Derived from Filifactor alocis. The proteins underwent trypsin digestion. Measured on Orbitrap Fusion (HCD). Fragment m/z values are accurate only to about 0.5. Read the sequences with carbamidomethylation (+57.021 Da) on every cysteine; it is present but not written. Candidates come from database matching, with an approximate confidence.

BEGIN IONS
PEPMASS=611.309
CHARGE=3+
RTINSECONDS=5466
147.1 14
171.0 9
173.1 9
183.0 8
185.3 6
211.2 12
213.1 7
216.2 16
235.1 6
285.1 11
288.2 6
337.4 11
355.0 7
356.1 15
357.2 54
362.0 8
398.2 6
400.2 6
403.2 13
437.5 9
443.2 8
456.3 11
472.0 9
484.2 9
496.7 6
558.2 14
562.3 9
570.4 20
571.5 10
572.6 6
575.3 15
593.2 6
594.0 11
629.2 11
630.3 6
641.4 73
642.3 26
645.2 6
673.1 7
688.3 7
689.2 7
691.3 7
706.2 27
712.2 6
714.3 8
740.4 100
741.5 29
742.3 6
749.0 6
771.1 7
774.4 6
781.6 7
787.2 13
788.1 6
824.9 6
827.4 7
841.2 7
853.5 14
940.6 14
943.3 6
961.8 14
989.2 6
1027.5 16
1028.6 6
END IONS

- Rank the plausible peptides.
  NTEDDMVSSLVANVPIK, very strong

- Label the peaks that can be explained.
  - y1, 147.1
- b2, 216.2
- y3, 357.2
- b4-NH3, 443.2
- y4, 456.3
- b5-NH3, 558.2
- y5, 570.4
- y5 isotope, 571.5
- b5, 575.3
- y12 2+, 629.2
- y6, 641.4
- y6 isotope, 642.3
- b6-H2O, 688.3
- b6, 706.2
- y7, 740.4
- y7 isotope, 741.5
- b7-H2O or b15 2+, 787.2
- y8, 853.5
- y9, 940.6
- y10, 1027.5
- y10 isotope, 1028.6

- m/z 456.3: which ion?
  m/z 456.3 is identified as y4, representing the last 4 residues (VPIK), charge 1+.

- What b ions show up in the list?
  b2, b5 and b6.